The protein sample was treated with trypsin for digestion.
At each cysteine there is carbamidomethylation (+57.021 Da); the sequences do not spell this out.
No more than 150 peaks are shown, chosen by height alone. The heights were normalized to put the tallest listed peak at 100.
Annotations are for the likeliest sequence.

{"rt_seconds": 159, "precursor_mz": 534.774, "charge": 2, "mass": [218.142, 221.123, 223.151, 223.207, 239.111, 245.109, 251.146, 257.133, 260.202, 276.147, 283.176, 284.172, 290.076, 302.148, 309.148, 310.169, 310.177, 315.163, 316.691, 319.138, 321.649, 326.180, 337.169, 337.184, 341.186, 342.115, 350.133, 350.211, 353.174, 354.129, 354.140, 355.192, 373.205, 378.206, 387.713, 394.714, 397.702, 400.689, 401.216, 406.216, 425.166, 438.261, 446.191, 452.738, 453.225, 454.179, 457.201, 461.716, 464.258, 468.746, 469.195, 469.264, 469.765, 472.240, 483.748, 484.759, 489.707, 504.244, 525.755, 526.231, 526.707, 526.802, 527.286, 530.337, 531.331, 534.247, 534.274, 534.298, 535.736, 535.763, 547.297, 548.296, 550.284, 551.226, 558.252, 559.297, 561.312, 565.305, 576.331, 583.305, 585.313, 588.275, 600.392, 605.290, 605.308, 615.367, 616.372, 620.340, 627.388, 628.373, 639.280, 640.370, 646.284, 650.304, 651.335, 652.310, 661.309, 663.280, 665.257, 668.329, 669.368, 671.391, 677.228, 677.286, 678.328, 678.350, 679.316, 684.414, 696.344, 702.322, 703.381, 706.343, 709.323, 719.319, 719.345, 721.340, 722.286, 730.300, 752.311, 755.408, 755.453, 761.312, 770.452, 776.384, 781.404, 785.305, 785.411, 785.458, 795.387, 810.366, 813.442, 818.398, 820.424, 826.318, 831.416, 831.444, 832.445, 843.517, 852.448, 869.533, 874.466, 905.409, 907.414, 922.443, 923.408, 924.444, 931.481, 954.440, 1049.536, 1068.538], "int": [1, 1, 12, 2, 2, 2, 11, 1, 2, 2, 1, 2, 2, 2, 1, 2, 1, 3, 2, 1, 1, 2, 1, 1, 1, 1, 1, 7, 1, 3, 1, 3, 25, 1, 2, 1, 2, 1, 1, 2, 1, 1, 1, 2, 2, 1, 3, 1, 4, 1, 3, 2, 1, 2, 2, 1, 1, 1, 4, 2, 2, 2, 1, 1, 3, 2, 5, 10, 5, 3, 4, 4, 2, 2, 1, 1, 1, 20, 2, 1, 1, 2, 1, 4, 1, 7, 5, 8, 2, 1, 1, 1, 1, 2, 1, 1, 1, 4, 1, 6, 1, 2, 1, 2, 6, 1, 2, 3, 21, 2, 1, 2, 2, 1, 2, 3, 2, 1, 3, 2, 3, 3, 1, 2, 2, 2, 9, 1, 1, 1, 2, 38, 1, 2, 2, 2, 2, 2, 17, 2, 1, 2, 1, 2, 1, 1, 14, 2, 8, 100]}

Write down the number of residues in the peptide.
9 residues in total.

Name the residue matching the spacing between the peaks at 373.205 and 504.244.
The spacing of 131.039 matches methionine (M), whose residue mass is 131.040.

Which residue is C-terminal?
Lysine, K.

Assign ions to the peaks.
223.15  a(2)
251.15  b(2)
315.16  int. VNT
350.21  b(3)
355.19  y(3)-18
373.21  y(3)
461.72  b(8)^2
464.26  b(4)
504.24  y(4)
547.30  b(5)-18
565.31  b(5)
605.29  y(5)
678.33  b(6)-18
679.32  b(6)-17
696.34  b(6)
818.40  y(7)
905.41  b(8)-17
922.44  b(8)
931.48  y(8)
1068.54  parent

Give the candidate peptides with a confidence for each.
HIVNTMPEK (confidence 99%)

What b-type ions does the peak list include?
b2, b3, b4, b5, b6 and b8.

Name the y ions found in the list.
y3, y4, y5, y7 and y8.